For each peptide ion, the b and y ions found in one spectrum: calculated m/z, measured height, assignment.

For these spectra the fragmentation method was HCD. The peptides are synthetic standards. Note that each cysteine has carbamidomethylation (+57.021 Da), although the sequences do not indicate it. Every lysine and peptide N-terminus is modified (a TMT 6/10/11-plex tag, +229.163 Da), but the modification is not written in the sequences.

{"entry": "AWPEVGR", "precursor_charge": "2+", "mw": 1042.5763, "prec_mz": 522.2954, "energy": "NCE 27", "peakList": [[175.1190, 47, "y1"], [232.1404, 7, "y2"], [301.2073, 68, "b1"], [331.2088, 76, "y3"], [372.1954, 1, "y6^2"], [460.2514, 3, "y4"], [487.2866, 73, "b2"], [557.3042, 58, "y5"], [584.3394, 3, "b3"], [713.3820, 100, "b4"], [743.3835, 39, "y6"], [812.4504, 26, "b5"], [869.4719, 24, "b6"]]}

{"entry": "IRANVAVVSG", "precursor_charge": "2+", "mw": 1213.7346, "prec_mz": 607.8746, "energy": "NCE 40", "peakList": [[163.0713, 20, "y2"], [262.1397, 2, "y3"], [343.2543, 1, "b1"], [392.2556, 20, "b5^2"], [427.7741, 100, "b6^2"], [477.3083, 50, "b7^2"], [499.3554, 2, "b2"], [526.8425, 9, "b8^2"], [570.3585, 2, "b9^2"], [684.4354, 3, "b4"], [783.5038, 8, "b5"], [854.5410, 33, "b6"], [953.6094, 19, "b7"], [1052.6777, 1, "b8"]]}

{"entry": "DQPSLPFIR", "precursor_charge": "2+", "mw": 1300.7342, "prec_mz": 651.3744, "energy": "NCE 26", "peakList": [[175.1190, 81, "y1"], [288.2030, 4, "y2"], [345.1971, 100, "b1"], [473.2557, 79, "b2"], [532.3242, 28, "y4"], [570.3085, 5, "b3"], [645.4083, 6, "y5"], [657.3405, 16, "b4"], [732.4403, 4, "y6"], [770.4246, 97, "b5"], [829.4930, 91, "y7"], [957.5516, 95, "y8"], [1014.5458, 42, "b7"], [1127.6299, 47, "b8"]]}

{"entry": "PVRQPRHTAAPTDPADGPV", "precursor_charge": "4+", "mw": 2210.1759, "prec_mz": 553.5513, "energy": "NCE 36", "peakList": [[215.1390, 29, "y2"], [272.1605, 6, "y3"], [291.6999, 1, "b3^2"], [387.1874, 1, "y4"], [424.9211, 1, "b9^3"], [448.6001, 4, "b10^3"], [480.9510, 2, "b11^3"], [514.6336, 4, "b12^3"], [552.9759, 100, "b13^3"], [585.3268, 8, "b14^3"], [609.0059, 7, "b15^3"], [636.8780, 1, "b9^2"], [647.3482, 14, "b16^3"], [666.3553, 12, "b17^3"], [672.3965, 8, "b10^2"], [720.9229, 1, "b11^2"], [771.4467, 2, "b12^2"], [828.9602, 40, "b13^2"]]}

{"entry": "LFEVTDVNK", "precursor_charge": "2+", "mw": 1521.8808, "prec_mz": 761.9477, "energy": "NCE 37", "peakList": [[343.2543, 88, "b1"], [376.2757, 43, "y1"], [490.3227, 94, "b2"], [589.3871, 68, "y3"], [619.3653, 100, "b3"], [704.4140, 23, "y4"], [718.4337, 36, "b4"], [805.4617, 43, "y5"], [819.4814, 14, "b5"], [904.5301, 25, "y6"], [934.5083, 81, "b6"], [1033.5768, 35, "b7"], [1147.6196, 9, "b8"], [1180.6411, 32, "y8"]]}

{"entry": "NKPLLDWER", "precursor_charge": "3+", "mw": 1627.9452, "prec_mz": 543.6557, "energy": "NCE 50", "peakList": [[175.1190, 100, "y1"], [304.1616, 6, "y2"], [344.2131, 31, "b1"], [351.2392, 16, "b2^2"], [399.7655, 4, "b3^2"], [456.3076, 9, "b4^2"], [490.2408, 46, "y3"], [512.8496, 2, "b5^2"], [570.3631, 11, "b6^2"], [605.2678, 4, "y4"], [701.4710, 1, "b2"], [718.3519, 4, "y5"], [831.4359, 3, "y6"], [928.4887, 9, "y7"]]}

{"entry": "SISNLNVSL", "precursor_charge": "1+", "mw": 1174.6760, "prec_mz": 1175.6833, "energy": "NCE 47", "peakList": [[317.2022, 100, "b1"], [430.2863, 32, "b2"], [517.3184, 31, "b3"], [631.3613, 25, "b4"], [744.4453, 3, "b5"], [858.4882, 1, "b6"]]}